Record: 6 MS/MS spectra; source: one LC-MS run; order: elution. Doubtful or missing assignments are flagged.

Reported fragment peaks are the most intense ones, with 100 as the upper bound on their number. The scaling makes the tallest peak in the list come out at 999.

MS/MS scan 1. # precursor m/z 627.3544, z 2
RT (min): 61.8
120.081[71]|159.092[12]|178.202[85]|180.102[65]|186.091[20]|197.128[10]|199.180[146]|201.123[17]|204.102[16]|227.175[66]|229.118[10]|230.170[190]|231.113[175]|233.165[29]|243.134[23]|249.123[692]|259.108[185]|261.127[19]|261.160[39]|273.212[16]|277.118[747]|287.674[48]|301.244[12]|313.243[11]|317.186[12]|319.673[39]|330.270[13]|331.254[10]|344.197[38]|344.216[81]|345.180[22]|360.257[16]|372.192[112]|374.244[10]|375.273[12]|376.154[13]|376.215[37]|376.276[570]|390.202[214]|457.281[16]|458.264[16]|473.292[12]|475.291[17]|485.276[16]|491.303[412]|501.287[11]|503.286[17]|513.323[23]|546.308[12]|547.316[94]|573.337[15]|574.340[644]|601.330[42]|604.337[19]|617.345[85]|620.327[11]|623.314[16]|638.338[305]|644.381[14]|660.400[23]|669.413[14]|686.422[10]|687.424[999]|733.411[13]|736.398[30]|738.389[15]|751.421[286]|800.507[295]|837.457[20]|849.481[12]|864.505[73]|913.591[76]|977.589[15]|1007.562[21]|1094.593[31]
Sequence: EFLILM(ox)DK(tmt)
Reliability: very high
Formula: C55[13C]4H97N10[15N]O16S; Calculated monoisotopic mass: 1252.6940 Da; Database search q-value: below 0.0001; Species: Mus musculus; Precursor neutral mass: 1252.694 Da
Peak labels: 376.276 is y1; 491.303 is y2; 638.338 is y3; 751.421 is y4; 376.215 is y4++; 864.505 is y5; 977.589 is y6; 277.118 is b2; 390.202 is b3; 503.286 is b4; 473.292 is y2-H2O; 574.340 is y3-CH4SO; 620.327 is y3-H2O; 687.424 is y4-CH4SO; 733.411 is y4-H2O; 344.216 is y4-CH4SO++; 800.507 is y5-CH4SO; 913.591 is y6-CH4SO; 259.108 is b2-H2O; 372.192 is b3-H2O; 485.276 is b4-H2O; 249.123 is a2; 475.291 is a4; 199.180 is int(LI-CO); 227.175 is int(LI); 233.165 is int(FL-CO); 261.127 is int(LM(ox)); 261.160 is int(FL); 374.244 is int(FLI); 376.154 is int(LM(ox)D); 120.081 is imm F; 230.170 is tag ion

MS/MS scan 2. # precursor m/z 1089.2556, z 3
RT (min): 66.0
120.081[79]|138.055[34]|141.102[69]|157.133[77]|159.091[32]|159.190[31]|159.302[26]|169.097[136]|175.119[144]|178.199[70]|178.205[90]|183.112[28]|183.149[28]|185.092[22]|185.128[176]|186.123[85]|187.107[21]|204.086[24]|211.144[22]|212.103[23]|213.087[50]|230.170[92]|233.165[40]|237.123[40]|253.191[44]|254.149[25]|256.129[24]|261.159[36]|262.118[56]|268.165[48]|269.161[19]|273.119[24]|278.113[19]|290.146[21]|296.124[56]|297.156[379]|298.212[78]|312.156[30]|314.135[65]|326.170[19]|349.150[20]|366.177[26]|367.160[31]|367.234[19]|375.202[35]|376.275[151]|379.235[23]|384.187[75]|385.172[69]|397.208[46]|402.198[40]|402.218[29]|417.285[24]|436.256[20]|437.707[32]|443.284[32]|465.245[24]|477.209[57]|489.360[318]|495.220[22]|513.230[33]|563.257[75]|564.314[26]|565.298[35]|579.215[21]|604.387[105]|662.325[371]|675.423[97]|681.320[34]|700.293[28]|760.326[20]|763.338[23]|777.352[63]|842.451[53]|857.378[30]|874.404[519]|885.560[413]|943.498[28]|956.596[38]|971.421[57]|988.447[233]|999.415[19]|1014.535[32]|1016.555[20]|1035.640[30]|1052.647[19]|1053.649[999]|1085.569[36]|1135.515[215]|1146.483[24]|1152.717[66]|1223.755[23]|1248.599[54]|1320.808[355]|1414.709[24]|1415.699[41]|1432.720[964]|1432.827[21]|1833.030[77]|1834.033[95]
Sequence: unknown
Precursor neutral mass: 3264.745 Da

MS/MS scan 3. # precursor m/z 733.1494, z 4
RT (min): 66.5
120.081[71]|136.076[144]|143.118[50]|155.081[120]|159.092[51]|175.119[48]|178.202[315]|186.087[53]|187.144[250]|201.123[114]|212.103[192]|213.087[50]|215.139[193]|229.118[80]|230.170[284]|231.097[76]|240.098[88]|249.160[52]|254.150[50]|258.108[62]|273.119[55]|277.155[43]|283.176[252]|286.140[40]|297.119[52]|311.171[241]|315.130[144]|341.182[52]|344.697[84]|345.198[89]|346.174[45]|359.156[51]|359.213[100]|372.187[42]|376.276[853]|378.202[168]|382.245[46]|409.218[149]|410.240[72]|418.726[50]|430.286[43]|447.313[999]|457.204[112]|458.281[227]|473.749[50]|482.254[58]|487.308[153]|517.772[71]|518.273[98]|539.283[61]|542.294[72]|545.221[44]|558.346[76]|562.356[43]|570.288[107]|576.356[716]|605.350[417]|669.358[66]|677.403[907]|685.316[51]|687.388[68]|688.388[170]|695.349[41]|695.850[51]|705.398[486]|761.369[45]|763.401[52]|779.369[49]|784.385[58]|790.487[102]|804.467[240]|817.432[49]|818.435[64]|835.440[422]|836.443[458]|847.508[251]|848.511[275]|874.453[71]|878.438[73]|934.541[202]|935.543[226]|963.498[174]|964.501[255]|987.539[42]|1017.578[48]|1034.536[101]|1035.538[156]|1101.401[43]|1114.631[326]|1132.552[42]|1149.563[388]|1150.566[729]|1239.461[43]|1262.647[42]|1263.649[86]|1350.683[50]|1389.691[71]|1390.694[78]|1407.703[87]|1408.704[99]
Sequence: TIYISGQVGLDPSSGQLVPGGVVEEAK(tmt)
Reliability: high
Formula: C127[13C]4H214N31[15N]O43; Calculated monoisotopic mass: 2928.5647 Da; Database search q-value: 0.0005; Species: Mus musculus; Precursor neutral mass: 2928.568 Da
Peak labels: 376.276 is y1; 447.313 is y2; 576.356 is y3; 705.398 is y4; 804.467 is y5; 1017.578 is y8; 1114.631 is y9; 215.139 is b2; 378.202 is b3; 763.401 is b7; 430.286 is y2-NH3; 558.346 is y3-H2O; 687.388 is y4-H2O; 187.144 is a2; 212.103 is int(PGG); 254.150 is int(VPG); 273.119 is int(SGQ); 286.140 is int(GLD); 311.171 is int(VPGG); 372.187 is int(SGQV); 410.240 is int(PGGVV); 457.204 is int(PSSGQ); 539.283 is int(PGGVVE); 570.288 is int(PSSGQL); 136.076 is imm Y; 230.170 is tag ion

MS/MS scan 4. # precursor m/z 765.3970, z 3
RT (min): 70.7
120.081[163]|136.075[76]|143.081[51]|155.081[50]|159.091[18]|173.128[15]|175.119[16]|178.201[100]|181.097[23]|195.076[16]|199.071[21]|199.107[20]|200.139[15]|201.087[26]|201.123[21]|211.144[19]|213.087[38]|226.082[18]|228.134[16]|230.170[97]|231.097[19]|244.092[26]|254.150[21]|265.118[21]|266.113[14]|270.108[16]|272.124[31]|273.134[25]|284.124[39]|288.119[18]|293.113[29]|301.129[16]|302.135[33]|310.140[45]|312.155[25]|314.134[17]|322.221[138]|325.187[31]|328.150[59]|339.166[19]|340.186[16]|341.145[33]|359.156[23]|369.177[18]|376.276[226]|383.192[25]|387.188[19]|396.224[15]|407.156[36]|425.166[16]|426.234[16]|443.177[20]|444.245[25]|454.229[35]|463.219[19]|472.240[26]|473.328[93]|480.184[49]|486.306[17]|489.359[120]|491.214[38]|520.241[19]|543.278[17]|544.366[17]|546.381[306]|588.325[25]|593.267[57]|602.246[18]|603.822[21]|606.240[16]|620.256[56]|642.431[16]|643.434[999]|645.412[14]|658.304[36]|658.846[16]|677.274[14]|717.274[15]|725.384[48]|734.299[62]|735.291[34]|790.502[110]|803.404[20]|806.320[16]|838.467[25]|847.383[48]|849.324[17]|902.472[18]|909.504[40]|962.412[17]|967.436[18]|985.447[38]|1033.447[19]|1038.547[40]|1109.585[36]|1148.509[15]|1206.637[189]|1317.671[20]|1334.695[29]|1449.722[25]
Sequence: AAESLADPTEYENLFPGLK(tmt)
Reliability: very high
Formula: C101[13C]4H161N22[15N]O34; Calculated monoisotopic mass: 2293.1681 Da; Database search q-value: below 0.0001; Species: Mus musculus; Precursor neutral mass: 2293.169 Da
Peak labels: 376.276 is y1; 489.359 is y2; 546.381 is y3; 643.434 is y4; 322.221 is y4++; 790.502 is y5; 143.081 is b2; 272.124 is b3; 359.156 is b4; 472.240 is b5; 543.278 is b6; 658.304 is b7; 985.447 is b10; 1148.509 is b11; 341.145 is b4-H2O; 454.229 is b5-H2O; 967.436 is b10-H2O; 444.245 is a5; 155.081 is int(PG); 173.128 is int(SL-CO); 181.097 is int(PT-H2O); 199.107 is int(PT); 200.139 is int(NL-CO); 201.087 is int(AE); 201.123 is int(SL); 213.087 is int(DP); 226.082 is int(EN-H2O); 228.134 is int(NL); 231.097 is int(TE); 244.092 is int(EN); 265.118 is int(EY-CO); 270.108 is int(AES-H2O); 284.124 is int(ADP); 288.119 is int(AES); 293.113 is int(EY); 310.140 is int(PTE-H2O); 314.134 is int(DPT); 328.150 is int(PTE); 387.188 is int(SLAD); 407.156 is int(YEN); 443.177 is int(DPTE); 491.214 is int(PTEY); 520.241 is int(YENL); 620.256 is int(PTEYE); 734.299 is int(PTEYEN); 120.081 is imm F; 136.075 is imm Y; 230.170 is tag ion

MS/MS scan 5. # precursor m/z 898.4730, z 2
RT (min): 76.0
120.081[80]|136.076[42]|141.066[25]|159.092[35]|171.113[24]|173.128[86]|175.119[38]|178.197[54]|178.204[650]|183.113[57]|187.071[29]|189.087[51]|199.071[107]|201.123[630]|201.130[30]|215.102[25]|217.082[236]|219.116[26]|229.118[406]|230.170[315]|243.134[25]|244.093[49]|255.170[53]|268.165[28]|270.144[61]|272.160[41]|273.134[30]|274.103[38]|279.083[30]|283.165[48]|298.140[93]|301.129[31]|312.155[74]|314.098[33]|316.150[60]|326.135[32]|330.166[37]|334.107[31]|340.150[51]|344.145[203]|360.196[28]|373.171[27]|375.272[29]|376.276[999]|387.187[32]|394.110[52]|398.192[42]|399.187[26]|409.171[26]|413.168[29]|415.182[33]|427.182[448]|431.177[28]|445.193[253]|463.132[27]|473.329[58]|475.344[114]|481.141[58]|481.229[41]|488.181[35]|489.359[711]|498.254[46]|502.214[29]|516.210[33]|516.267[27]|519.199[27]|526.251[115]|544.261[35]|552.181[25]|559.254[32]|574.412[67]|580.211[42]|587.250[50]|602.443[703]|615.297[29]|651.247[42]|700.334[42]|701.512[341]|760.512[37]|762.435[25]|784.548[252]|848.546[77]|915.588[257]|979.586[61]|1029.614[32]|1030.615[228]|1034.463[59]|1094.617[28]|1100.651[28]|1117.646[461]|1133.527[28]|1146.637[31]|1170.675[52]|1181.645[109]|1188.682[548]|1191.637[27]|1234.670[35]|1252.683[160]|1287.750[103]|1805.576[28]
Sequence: DLDTVASDMM(ox)VLLK(tmt)
Reliability: very high
Formula: C74[13C]4H135N16[15N]O26S2; Calculated monoisotopic mass: 1794.9310 Da; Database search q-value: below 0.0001; Species: Mus musculus; Precursor neutral mass: 1794.931 Da
Peak labels: 376.276 is y1; 489.359 is y2; 602.443 is y3; 701.512 is y4; 848.546 is y5; 979.586 is y6; 1094.617 is y7; 1181.645 is y8; 1252.683 is y9; 229.118 is b2; 344.145 is b3; 445.193 is b4; 544.261 is b5; 615.297 is b6; 784.548 is y5-CH4SO; 915.588 is y6-CH4SO; 1030.615 is y7-CH4SO; 1117.646 is y8-CH4SO; 1188.682 is y9-CH4SO; 1234.670 is y9-H2O; 1287.750 is y10-CH4SO; 326.135 is b3-H2O; 427.182 is b4-H2O; 526.251 is b5-H2O; 201.123 is a2; 316.150 is a3; 516.267 is a5; 171.113 is int(VA); 189.087 is int(DT-CO); 199.071 is int(DT-H2O); 217.082 is int(DT); 272.160 is int(TVA); 274.103 is int(ASD); 279.083 is int(MM(ox)); 312.155 is int(LDT-H2O); 330.166 is int(LDT); 334.107 is int(SDM); 360.196 is int(M(ox)VL); 373.171 is int(VASD); 387.187 is int(DTVA); 394.110 is int(DMM(ox)); 481.141 is int(SDMM(ox)); 230.170 is tag ion

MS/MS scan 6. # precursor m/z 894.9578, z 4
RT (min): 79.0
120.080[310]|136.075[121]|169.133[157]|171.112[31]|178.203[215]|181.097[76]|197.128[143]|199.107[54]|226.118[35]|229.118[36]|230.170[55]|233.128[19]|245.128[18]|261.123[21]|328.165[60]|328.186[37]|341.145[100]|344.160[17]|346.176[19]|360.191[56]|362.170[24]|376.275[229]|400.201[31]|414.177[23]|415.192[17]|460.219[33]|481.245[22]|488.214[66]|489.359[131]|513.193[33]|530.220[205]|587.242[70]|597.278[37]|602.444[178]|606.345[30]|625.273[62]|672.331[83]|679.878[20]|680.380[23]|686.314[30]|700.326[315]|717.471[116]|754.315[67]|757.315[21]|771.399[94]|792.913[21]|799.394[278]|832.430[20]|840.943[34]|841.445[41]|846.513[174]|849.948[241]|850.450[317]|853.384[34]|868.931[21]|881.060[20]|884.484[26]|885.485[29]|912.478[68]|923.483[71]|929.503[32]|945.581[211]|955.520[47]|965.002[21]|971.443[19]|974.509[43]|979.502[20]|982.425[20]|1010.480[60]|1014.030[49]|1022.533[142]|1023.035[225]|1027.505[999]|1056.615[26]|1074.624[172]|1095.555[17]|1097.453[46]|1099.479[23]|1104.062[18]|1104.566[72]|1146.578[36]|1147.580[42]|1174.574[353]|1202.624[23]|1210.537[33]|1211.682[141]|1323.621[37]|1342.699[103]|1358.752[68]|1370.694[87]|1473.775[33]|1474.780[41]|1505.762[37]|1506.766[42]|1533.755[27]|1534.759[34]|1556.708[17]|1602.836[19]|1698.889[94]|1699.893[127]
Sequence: REEDGIVLDFPVYPTFPQDFHEVEDLIK(tmt)
Reliability: very high
Formula: C163[13C]4H247N36[15N]O50; Calculated monoisotopic mass: 3575.8027 Da; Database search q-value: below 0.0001; Species: Mus musculus; Precursor neutral mass: 3575.802 Da
Peak labels: 376.275 is y1; 489.359 is y2; 602.444 is y3; 717.471 is y4; 846.513 is y5; 945.581 is y6; 1074.624 is y7; 1211.682 is y8; 606.345 is y8++; 1358.752 is y9; 679.878 is y9++; 1473.775 is y10; 1698.889 is y12; 849.948 is y12++; 923.483 is y13++; 1022.533 is y15++; 1104.062 is y16++; 415.192 is b3; 530.220 is b4; 587.242 is b5; 700.326 is b6; 799.394 is b7; 400.201 is b7++; 912.478 is b8; 1027.505 is b9; 1174.574 is b10; 1370.694 is b12; 1533.755 is b13; 1056.615 is y7-H2O; 792.913 is y11-NH3++; 840.943 is y12-H2O++; 965.002 is y14-H2O++; 1095.555 is y16-NH3++; 513.193 is b4-NH3; 1010.480 is b9-NH3; 672.331 is a6; 771.399 is a7; 884.484 is a8; 1146.578 is a10; 1342.699 is a12; 1505.762 is a13; 169.133 is int(PV-CO); 171.112 is int(GI); 181.097 is int(PT-H2O); 197.128 is int(PV); 199.107 is int(PT); 226.118 is int(PQ); 229.118 is int(LD); 233.128 is int(YP-CO); 245.128 is int(FP); 261.123 is int(YP); 328.165 is int(PTF-H2O); 328.186 is int(VLD); 341.145 is int(PQD); 344.160 is int(YPT-H2O); 346.176 is int(PTF); 360.191 is int(PVY); 362.170 is int(YPT); 414.177 is int(FHE); 488.214 is int(FPQD); 625.273 is int(PQDFH); 686.314 is int(PTFPQD); 754.315 is int(PQDFHE); 120.080 is imm F; 136.075 is imm Y; 230.170 is tag ion; 680.380 is y9++ M+1; 841.445 is y12-H2O++ M+1; 850.450 is y12++ M+1; 885.485 is a8 M+1; 1023.035 is y15++ M+1; 1147.580 is a10 M+1; 1474.780 is y10 M+1; 1506.766 is a13 M+1; 1534.759 is b13 M+1; 1699.893 is y12 M+1

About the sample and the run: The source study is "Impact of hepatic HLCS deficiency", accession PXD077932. The sample was taken from Mus musculus. Conditions of this sample: run type: fraction series; material: liver; genotype: Hlcs floxed; time: 24 h fasted; tmt mix: eGFP-injected control and iCre-injected Hlcs liver knockout; fraction: 14. The protein sample was treated with trypsin for digestion. Recorded with HCD fragmentation (instrument: Orbitrap Fusion Lumos).